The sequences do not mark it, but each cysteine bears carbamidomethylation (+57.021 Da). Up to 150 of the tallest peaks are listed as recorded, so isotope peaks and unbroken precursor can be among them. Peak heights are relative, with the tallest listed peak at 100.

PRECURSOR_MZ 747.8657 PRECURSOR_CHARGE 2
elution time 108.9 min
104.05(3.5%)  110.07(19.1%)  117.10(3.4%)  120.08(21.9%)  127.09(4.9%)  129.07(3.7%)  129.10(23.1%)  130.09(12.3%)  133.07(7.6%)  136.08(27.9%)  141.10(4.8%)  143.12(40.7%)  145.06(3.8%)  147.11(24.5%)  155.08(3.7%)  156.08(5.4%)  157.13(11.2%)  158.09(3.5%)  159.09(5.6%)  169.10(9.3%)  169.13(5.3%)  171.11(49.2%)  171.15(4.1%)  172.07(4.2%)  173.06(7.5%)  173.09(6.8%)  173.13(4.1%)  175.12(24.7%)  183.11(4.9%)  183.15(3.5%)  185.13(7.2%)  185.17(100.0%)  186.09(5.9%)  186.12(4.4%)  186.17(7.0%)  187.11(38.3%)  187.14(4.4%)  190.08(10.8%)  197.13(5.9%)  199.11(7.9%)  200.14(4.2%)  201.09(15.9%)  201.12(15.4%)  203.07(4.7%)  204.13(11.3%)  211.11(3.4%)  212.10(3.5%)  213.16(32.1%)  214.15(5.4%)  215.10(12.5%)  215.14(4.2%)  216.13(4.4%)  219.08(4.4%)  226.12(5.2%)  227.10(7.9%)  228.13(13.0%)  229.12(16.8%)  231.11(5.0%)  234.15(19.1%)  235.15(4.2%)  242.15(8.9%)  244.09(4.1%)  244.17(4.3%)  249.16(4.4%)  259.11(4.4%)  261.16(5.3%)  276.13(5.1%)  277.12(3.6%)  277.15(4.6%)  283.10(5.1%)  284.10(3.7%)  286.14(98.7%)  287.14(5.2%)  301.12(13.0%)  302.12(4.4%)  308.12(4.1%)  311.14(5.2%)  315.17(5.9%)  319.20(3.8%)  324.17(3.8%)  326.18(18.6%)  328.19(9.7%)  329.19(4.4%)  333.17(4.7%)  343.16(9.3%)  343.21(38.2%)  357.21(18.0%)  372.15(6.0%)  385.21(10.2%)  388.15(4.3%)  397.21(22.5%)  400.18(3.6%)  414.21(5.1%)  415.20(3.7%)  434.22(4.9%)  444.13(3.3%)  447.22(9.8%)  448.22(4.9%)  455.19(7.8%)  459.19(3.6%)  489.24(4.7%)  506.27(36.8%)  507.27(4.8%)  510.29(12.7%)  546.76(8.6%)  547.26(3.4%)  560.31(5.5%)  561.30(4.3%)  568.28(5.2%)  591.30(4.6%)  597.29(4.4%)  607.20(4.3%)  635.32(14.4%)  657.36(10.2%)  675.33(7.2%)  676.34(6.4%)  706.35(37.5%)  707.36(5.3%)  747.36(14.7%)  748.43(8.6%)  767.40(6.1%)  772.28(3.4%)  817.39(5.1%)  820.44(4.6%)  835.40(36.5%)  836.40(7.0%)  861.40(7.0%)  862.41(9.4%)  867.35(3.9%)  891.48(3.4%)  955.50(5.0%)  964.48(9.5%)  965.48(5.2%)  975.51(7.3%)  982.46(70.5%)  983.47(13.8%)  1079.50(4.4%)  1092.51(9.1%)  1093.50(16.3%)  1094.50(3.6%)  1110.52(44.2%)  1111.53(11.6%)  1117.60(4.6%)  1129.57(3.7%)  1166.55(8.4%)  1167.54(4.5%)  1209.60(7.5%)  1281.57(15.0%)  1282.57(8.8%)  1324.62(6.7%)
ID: GLDVQFEAEYPAR
Confidence in the match: almost certain, 99%
Formula: C67H99N17O22 | Precursor error: +1.2 ppm | From protein: Ras modification protein ERF4 (CELE_Y57G11C.33, Q9U204) | Protein positions: 49-61 | Order not shown by the fragments: G1-L2, P11-A12
Fragment matches: 175.12: y1, 343.21: y3, 506.27: y4, 635.32: y5, 706.35: y6, 835.40: y7, 982.46: y8, 1110.52: y9, 1209.60: y10, 1324.62: y11, 171.11: b2, 286.14: b3, 385.21: b4, 158.09: y1-NH3, 326.18: y3-NH3, 489.24: y4-NH3, 817.39: y7-H2O, 1092.51: y9-H2O, 1093.50: y9-NH3, 546.76: y9-H2O²⁺, 143.12: a2, 357.21: a4, 141.10: int. PA-CO, 169.10: int. PA, 173.09: int. EA-CO, 187.11: int. DV-CO, 200.14: int. VQ-CO, 201.09: int. EA, 201.12: int. LD-CO, 215.10: int. DV, 228.13: int. VQ, 229.12: int. LD, 259.11: int. FE-H2O, 276.13: int. QF, 277.12: int. FE, 328.19: int. LDV, 343.16: int. DVQ, 120.08: Imm-F, 136.08: Imm-Y, 287.14: b3 M+1, 329.19: int. LDV M+1, 507.27: y4 M+1, 547.26: y9-H2O²⁺ M+1, 707.36: y6 M+1, 836.40: y7 M+1, 983.47: y8 M+1, 1094.50: y9-NH3 M+1, 1111.53: y9 M+1

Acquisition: Species in the dataset: Caenorhabditis elegans and Homo sapiens. Proteins were digested with trypsin. Instrument and fragmentation method: Q Exactive HF, HCD.